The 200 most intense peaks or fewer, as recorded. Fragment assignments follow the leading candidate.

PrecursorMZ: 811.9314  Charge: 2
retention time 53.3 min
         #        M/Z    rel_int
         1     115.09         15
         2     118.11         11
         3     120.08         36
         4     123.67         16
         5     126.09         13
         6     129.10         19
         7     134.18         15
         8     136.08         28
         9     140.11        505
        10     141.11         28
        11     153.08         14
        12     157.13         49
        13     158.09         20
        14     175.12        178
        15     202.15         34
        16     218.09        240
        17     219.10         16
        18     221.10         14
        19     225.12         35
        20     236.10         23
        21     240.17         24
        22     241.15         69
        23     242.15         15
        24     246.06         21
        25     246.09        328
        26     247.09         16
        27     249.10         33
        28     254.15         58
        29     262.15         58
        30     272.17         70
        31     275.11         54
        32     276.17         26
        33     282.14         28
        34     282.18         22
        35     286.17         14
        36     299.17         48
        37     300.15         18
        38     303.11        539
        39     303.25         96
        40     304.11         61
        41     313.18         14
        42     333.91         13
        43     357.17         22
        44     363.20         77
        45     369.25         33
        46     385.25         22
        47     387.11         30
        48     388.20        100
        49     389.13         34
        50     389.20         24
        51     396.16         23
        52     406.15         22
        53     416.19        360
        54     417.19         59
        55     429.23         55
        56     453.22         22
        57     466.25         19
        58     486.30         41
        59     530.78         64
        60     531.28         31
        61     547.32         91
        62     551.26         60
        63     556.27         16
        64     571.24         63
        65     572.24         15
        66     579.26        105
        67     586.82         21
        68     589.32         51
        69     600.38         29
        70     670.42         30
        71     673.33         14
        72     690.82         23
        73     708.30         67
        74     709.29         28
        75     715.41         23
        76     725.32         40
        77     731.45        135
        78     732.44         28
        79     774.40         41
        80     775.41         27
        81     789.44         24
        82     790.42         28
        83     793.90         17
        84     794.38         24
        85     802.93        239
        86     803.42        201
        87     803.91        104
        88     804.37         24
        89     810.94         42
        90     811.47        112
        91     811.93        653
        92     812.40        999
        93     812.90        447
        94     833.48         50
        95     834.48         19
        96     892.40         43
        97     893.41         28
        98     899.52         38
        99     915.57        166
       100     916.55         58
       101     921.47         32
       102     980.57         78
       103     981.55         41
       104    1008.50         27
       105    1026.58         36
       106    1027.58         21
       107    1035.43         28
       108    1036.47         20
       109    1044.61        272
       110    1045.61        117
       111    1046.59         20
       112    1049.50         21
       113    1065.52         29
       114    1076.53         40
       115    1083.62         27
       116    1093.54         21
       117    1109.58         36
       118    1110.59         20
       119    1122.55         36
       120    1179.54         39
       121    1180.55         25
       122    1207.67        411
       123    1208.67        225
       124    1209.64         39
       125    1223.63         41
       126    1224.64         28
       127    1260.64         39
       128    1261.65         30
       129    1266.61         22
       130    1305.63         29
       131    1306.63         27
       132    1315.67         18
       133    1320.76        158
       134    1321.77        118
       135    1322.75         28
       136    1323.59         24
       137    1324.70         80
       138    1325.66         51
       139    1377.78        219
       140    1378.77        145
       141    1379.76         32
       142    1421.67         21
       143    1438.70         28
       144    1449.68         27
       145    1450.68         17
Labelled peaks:
175.12	y1 +R
272.17	y2 +P
385.25	y3 +I
486.30	y4 +T
670.42	y5 +K(+56.03)
833.48	y6 +Y
980.57	y7 +F
1109.58	y8 +E
1223.63	y9 +N
1324.70	y10 +T
1438.70	y11 +N
299.17	b2 +K(+56.03)N
158.09	y1-NH3
1421.67	y11-NH3
282.14	b2-NH3
157.13	a1
802.93	precursor-H2O^2
120.08	immonium F
136.08	immonium Y
834.48	y6+i
1110.59	y8+i
1224.64	y9+i
Sequence: K(+56.03)NTNEFYK(+56.03)TIPR
Estimated confidence: 30%
Close rivals: (+56.03)-KNTNEFYK(+56.03)TIPR (confidence 5%)
The peaks do not settle the modification site.
Neutral mass: 1621.848 Da

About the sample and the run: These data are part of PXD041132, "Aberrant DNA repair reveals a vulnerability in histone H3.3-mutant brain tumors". The sample was obtained from Homo sapiens. The proteins were cleaved with trypsin. Setup: Q Exactive HF, HCD.